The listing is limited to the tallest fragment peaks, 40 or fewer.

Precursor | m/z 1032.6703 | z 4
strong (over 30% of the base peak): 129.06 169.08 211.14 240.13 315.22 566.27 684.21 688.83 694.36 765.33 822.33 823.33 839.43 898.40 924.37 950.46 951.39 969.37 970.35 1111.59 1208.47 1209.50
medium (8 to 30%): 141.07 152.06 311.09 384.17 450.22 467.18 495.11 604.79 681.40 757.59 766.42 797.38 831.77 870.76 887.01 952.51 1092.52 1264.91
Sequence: ARPVAAQAGKPEAKS(+79.97)SEES(+79.97)ES(+79.97)DSGET(+79.97)PAAATLTTS(+79.97)PAK 0.20; or ARPVAAQAGKPEAKSS(+79.97)EES(+79.97)ES(+79.97)DSGET(+79.97)PAAATLTTS(+79.97)PAK 0.15; or ARPVAAQAGKPEAKS(+79.97)S(+79.97)EESES(+79.97)DSGET(+79.97)PAAATLTTS(+79.97)PAK 0.15; or ARPVAAQAGKPEAKS(+79.97)S(+79.97)EESESDS(+79.97)GET(+79.97)PAAATLTTS(+79.97)PAK 0.10
The site of the modification is ambiguous.
Precursor neutral mass: 4126.652 Da
Assignments under the best match: y3 315.22, y6 684.21, y7 797.38, y8 898.40, y9 969.37, y11 1111.59, y12 1208.47, y12++ 604.79, y16++ 831.77, b5 495.11, b6 566.27, b7 694.36, b8 765.33, b9 822.33, b10 950.46, b14++ 688.83, b20++ 1092.52, y1-H2O 129.06, y4-H3PO4 384.17, b24+++ or b17-H2O++ 870.76, b9 M+1 823.33, b10 M+1 951.39, y12 M+1 1209.50

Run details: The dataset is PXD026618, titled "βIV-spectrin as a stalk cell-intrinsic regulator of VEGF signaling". The specimen is from Mus musculus. The sample: material: endothelial cells; extract: phosphopeptide enrichment, TiO2. Run on Orbitrap Fusion Lumos. MS2 resolution: low (0.5 m/z tolerance).